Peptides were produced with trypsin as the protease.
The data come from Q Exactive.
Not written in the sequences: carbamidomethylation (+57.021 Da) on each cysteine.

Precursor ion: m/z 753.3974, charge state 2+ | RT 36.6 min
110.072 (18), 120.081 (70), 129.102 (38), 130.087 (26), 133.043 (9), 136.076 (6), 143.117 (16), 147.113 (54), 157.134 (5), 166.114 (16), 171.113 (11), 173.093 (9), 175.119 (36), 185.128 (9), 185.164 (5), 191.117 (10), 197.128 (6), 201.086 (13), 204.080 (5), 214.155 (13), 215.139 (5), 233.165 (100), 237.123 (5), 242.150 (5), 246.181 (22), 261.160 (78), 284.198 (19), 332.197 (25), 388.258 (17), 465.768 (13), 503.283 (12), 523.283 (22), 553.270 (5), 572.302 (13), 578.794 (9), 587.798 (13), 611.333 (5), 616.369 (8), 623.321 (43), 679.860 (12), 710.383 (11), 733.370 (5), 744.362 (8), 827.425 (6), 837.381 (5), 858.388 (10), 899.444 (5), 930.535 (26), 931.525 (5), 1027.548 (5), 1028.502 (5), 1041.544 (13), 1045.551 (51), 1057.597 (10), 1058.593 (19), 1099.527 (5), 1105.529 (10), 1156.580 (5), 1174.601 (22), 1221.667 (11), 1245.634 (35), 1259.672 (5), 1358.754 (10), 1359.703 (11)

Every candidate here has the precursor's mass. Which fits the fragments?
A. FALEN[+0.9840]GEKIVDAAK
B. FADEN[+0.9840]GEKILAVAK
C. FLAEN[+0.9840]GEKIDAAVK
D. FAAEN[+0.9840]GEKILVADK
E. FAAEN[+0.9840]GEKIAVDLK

FLAEN[+0.9840]GEKIDAAVK, option C.

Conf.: 99%
What each peak is:
* 147.113 = y1
* 246.181 = y2
* 388.258 = y4
* 503.283 = y5
* 616.369 = y6
* 930.535 = y9
* 465.768 = y9²⁺
* 1045.551 = y10
* 523.283 = y10²⁺
* 1174.601 = y11
* 587.798 = y11²⁺
* 1245.634 = y12
* 623.321 = y12²⁺
* 679.860 = y13²⁺
* 261.160 = b2
* 332.197 = b3
* 1359.703 = b13
* 129.102 = y1-H2O
* 130.087 = y1-NH3
* 1027.548 = y10-H2O
* 1156.580 = y11-H2O
* 578.794 = y11-H2O²⁺
* 233.165 = a2
* 143.117 = internal AV-CO
* 157.134 = internal LA-CO
* 171.113 = internal AV
* 173.093 = internal AE-CO
* 185.128 = internal LA
* 201.086 = internal AE
* 242.150 = internal AAV
* 120.081 = immonium F